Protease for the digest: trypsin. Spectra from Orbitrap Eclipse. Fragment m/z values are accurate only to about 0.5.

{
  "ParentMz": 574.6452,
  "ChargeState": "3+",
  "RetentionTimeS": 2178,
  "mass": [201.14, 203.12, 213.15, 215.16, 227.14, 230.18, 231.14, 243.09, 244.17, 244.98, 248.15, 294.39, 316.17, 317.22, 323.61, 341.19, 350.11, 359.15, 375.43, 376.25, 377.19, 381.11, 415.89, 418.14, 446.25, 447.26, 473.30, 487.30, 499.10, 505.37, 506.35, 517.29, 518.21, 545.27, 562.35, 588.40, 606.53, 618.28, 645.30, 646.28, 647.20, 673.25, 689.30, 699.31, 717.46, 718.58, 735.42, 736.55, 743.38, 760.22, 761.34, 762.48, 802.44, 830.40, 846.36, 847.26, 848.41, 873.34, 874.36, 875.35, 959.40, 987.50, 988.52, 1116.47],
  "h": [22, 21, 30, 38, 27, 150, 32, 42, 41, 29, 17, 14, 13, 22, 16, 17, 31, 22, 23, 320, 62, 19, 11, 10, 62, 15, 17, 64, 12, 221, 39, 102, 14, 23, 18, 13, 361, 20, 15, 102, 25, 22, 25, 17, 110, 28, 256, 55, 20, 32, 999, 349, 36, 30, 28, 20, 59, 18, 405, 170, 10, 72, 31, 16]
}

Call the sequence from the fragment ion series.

The uncharged mass of the precursor at m/z 574.6452 (3+) is 1720.914 Da.

From a start of water plus a proton (19.018), the y ions read from the C-terminal end:
y1 376.25: +357.23 = K(+229.16)
y2 505.37: +129.12 = E
y3 606.53: +101.16 = T
y4 735.42: +128.89 = E
y5 848.41: +112.99 = L/I
Subtracting the last y ion from MH+: 873.51 = a stretch that the mass alone does not identify

b ions in order from the N-terminus, measured from a proton (1.007):
b1 317.22: +316.21 = S with the terminal +229.16
b2 446.25: +129.03 = E
b3 517.29: +71.04 = A
b4 646.28: +128.99 = E
b5 761.34: +115.06 = D
b6 874.36: +113.02 = L/I
b7 987.50: +113.14 = L/I

With a calculated mass of 1720.914 Da, (tmt)-SEAEDILETEK(tmt) is the matched peptide. The mass differences alone cannot distinguish L from I.

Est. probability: 0.99
Peaks accounted for: b1 317.22, y1 376.25, y1 isotope 377.19, b2 446.25, b2 isotope 447.26, y2-H2O 487.30, y2 505.37, y2 isotope 506.35, b3 517.29, b3 isotope 518.21, y3 606.53, a4 618.28, b4 646.28, b4 isotope 647.20, y4-H2O 717.46, y4-H2O isotope 718.58, y4 735.42, y4 isotope 736.55, b5 761.34, b5 isotope 762.48, y5 848.41, b6 874.36, b6 isotope 875.35, b7 987.50, b7 isotope 988.52